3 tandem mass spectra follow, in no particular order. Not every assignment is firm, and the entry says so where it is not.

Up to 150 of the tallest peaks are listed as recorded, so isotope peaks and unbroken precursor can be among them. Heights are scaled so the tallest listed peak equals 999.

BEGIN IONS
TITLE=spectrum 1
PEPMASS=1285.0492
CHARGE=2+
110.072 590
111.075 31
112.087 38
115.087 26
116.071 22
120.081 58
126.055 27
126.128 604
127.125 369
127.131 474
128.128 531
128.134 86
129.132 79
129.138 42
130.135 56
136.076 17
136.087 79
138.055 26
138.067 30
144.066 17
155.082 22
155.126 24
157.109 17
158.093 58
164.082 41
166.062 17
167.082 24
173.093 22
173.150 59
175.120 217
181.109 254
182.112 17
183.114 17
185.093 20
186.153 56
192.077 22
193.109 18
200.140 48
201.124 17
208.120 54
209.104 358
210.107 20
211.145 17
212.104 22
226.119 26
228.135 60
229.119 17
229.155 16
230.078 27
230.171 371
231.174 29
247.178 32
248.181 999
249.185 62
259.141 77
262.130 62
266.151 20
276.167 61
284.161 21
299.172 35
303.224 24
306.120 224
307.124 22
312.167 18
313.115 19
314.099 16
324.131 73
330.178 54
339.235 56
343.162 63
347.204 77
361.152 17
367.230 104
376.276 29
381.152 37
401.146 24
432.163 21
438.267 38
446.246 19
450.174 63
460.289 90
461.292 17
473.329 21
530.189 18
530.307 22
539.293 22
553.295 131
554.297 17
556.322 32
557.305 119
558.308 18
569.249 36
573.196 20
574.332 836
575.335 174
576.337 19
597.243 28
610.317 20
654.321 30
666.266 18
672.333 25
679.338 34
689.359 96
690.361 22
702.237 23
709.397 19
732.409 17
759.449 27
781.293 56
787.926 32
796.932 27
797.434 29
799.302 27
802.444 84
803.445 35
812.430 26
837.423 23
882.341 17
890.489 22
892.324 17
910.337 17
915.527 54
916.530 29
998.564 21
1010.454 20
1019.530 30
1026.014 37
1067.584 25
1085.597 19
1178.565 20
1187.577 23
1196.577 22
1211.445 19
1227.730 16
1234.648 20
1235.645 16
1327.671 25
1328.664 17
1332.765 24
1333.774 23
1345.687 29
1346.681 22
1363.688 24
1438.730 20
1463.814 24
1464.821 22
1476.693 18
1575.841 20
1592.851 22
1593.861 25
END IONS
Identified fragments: 110.072 is imm H, 111.075 is imm H isotope, 112.087 is imm R-NH3, 120.081 is imm F, 126.128 is reporter, 127.125 is reporter, 127.131 is reporter, 128.128 is reporter, 128.134 is reporter, 129.132 is reporter, 129.138 is reporter, 130.135 is reporter, 155.082 is int AT-H2O, 157.109 is y1-H2O, 158.093 is y1-NH3, 173.093 is int AT, 175.120 is y1, 200.140 is int NL-CO, 201.124 is int LD-CO, 228.135 is int NL, 229.119 is int LD, 230.078 is int DN, 230.171 is cleaved tag, 231.174 is cleaved tag isotope, 259.141 is y2-NH3, 276.167 is y2, 299.172 is int NLA, 330.178 is y3-NH3, 339.235 is a1, 343.162 is int LDN, 347.204 is y3, 367.230 is b1, 438.267 is b2, 460.289 is y4, 461.292 is y4 isotope, 553.295 is b3, 554.297 is b3 isotope, 556.322 is y5-H2O, 557.305 is y5-NH3, 558.308 is y5-NH3 isotope, 574.332 is y5, 575.335 is y5 isotope, 576.337 is y5 2nd isotope, 610.317 is b4, 672.333 is y6-NH3, 679.338 is b5-H3PO4, 689.359 is y6, 690.361 is y6 isotope, 802.444 is y7, 803.445 is y7 isotope, 915.527 is y8, 916.530 is y8 isotope, 998.564 is y9-H2O, 1085.597 is y10-H2O, 1234.648 is y11, 1235.645 is y11 isotope, 1345.687 is y12-H2O, 1346.681 is y12-H2O isotope, 1363.688 is y12
Suggested sequence: [TMT6plex]-HADGS[Phospho]FS[Phospho]DEMSTILDNLATR, 0.75; alternatively [TMT6plex]-HADGS[Phospho]FSDEMST[Phospho]ILDNLATR, 0.10; alternatively [TMT6plex]-HADGSFS[Phospho]DEMST[Phospho]ILDNLATR, 0.05
Measured neutral mass: 2568.084 Da

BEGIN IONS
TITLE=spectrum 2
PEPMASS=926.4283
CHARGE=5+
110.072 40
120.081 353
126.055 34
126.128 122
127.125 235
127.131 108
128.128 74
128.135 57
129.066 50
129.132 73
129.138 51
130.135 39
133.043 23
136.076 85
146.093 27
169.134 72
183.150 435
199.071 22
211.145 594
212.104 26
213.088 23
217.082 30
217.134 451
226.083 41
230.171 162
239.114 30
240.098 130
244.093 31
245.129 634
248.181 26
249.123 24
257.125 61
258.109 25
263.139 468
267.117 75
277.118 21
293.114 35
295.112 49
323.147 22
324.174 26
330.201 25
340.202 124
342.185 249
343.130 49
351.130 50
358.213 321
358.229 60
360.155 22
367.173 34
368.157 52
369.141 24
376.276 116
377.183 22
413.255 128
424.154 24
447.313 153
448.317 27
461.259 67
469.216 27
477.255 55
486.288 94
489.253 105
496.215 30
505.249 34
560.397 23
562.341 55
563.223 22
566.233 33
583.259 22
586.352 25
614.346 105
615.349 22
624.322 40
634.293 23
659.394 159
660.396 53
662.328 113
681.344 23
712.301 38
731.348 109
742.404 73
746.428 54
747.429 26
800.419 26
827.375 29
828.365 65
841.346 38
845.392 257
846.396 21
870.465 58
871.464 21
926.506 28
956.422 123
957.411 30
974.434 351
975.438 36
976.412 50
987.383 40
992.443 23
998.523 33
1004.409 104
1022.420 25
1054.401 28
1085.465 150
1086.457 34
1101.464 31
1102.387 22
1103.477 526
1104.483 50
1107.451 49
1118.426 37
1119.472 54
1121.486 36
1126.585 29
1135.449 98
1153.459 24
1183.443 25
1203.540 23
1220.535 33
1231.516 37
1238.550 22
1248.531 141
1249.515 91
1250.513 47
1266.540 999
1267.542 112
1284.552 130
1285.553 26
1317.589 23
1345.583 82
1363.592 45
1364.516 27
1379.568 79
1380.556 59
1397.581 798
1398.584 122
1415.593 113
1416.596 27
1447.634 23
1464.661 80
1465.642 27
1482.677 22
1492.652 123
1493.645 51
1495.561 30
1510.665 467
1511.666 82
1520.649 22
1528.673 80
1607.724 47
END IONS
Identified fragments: no ion series assigned
Suggested sequence: no confident match
Measured neutral mass: 4627.105 Da

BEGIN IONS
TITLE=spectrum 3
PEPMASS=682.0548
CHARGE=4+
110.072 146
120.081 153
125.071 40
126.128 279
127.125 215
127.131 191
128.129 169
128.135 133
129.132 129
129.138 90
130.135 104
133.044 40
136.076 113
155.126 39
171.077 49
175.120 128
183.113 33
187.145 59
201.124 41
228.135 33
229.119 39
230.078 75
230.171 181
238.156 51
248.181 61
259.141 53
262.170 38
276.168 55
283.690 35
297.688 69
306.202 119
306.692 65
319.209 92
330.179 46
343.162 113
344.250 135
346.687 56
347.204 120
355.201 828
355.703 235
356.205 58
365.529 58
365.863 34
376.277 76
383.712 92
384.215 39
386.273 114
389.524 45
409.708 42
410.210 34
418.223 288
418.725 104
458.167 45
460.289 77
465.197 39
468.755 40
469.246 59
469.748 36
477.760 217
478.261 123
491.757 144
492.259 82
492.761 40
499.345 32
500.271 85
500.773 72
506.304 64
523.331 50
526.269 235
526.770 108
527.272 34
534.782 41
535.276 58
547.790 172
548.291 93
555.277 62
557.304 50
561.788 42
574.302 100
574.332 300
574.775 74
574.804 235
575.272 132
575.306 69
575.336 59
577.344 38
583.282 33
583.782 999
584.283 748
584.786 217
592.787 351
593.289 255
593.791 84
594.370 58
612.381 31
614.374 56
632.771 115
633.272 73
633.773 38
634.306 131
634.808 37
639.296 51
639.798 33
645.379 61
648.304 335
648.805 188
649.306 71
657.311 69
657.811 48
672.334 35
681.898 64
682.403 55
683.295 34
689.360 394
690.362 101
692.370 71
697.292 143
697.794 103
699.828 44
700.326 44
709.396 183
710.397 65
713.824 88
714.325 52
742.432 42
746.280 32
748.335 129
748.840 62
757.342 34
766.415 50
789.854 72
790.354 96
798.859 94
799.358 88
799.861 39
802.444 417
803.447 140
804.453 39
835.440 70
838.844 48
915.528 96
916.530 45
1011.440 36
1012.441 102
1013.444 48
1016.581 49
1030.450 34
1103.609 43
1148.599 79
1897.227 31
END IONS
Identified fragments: 110.072 is imm H, 120.081 is imm F, 126.128 is reporter, 127.125 is reporter, 127.131 is reporter, 128.129 is reporter, 128.135 is reporter, 129.132 is reporter, 129.138 is reporter, 130.135 is reporter, 175.120 is y1, 201.124 is int LD-CO, 228.135 is int NL, 229.119 is int LD, 230.078 is int DN, 230.171 is cleaved tag, 259.141 is y2-NH3, 262.170 is b2²⁺, 276.168 is y2, 297.688 is b3²⁺, 330.179 is y3-NH3, 343.162 is int LDN, 346.687 is b4-NH3²⁺, 347.204 is y3, 355.201 is b4²⁺, 355.703 is b4²⁺ isotope, 356.205 is b4²⁺ 2nd isotope, 383.712 is b5²⁺, 384.215 is b5²⁺ isotope, 386.273 is b1, 418.223 is b6-H3PO4²⁺, 418.725 is b6-H3PO4²⁺ isotope, 460.289 is y4, 491.757 is b7-H3PO4²⁺, 492.259 is b7-H3PO4²⁺ isotope, 492.761 is b7-H3PO4²⁺ 2nd isotope, 506.304 is b2-NH3, 523.331 is b2, 557.304 is y5-NH3, 574.332 is y5, 577.344 is b3-NH3, 594.370 is b3, 632.771 is b9-H3PO4²⁺, 633.272 is b9-H3PO4²⁺ isotope, 633.773 is b9-H3PO4²⁺ 2nd isotope, 672.334 is y6-NH3, 689.360 is y6, 690.362 is y6 isotope, 692.370 is b4-NH3, 697.292 is b10-H3PO4²⁺, 697.794 is b10-H3PO4²⁺ isotope, 709.396 is b4, 710.397 is b4 isotope, 746.280 is b10²⁺, 766.415 is b5, 802.444 is y7, 803.447 is y7 isotope, 804.453 is y7 2nd isotope, 835.440 is b6-H3PO4, 915.528 is y8, 916.530 is y8 isotope, 1016.581 is y9, 1103.609 is y10
Suggested sequence: [TMT6plex]-RHADGS[Phospho]FS[Phospho]DEMSTILDNLATR, 0.95
Calculated monoisotopic mass: 2724.1819 Da; Measured neutral mass: 2724.190 Da

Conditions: Source species: Mus musculus.